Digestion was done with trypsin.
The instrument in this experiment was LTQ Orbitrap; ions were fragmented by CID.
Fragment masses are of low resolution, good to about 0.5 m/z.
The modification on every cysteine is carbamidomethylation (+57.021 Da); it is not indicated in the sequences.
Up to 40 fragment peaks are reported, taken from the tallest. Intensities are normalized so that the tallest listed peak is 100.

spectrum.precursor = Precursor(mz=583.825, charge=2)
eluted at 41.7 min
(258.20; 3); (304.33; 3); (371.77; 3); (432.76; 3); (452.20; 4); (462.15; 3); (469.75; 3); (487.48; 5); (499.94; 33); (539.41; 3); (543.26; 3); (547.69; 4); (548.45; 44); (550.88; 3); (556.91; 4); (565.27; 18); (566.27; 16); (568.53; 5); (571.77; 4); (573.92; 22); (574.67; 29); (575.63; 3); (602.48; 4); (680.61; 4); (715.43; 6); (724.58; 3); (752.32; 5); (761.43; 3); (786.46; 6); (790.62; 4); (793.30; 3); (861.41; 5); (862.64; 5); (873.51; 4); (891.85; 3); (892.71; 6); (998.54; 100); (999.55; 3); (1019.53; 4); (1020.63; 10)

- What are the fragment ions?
  258.20 y2-NH3
452.20 b5
487.48 y4
499.94 y9²⁺
548.45 y10²⁺
565.27 b6
574.67 precursor-H2O²⁺
602.48 y5
715.43 y6
786.46 y7
793.30 b8
892.71 b9
998.54 y9
999.55 y9 13C
1020.63 b10

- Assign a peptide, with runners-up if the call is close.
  {"APPDALDLVQK": "99%"}

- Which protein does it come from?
  Mitogen-activated protein kinase (Tb10.70.2070, Q38B88), residues 271 to 281.

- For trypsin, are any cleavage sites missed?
  Missed cleavages: none.

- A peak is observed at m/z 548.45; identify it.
  The peak at m/z 548.45 is y10²⁺: the last 10 residues (PPDALDLVQK), charge 2+.

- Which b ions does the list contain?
  b5, b6, b8, b9 and b10.